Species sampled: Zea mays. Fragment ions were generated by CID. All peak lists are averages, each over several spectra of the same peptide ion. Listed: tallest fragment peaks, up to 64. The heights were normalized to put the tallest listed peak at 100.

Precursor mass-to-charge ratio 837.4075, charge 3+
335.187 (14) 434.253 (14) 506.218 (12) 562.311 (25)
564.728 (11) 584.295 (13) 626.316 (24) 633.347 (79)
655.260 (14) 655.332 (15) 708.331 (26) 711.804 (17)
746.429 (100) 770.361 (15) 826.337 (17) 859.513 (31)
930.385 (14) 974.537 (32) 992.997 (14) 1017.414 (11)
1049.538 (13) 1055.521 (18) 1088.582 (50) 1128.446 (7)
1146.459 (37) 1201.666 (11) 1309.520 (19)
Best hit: ILGQGDADC[Carbamidomethyl]SEYINDILAQVSTK, probability 0.99
Molecular formula: C106H172N28O40S
Stretches of unproven order: I1-D6, S21-K23
Fragment ions: 746.429 = y7, 633.347 = y6, 1088.582 = y10, 1146.459 = b11, 974.537 = y9, 859.513 = y8, 562.311 = y5, 1309.520 = b12, 655.332 = b7, 770.361 = b8, 434.253 = y4, 335.187 = y3, 930.385 = b9, 584.295 = b6, 506.218 = internal YIND, 1017.414 = b10, 1201.666 = y11, 1128.446 = b11-H2O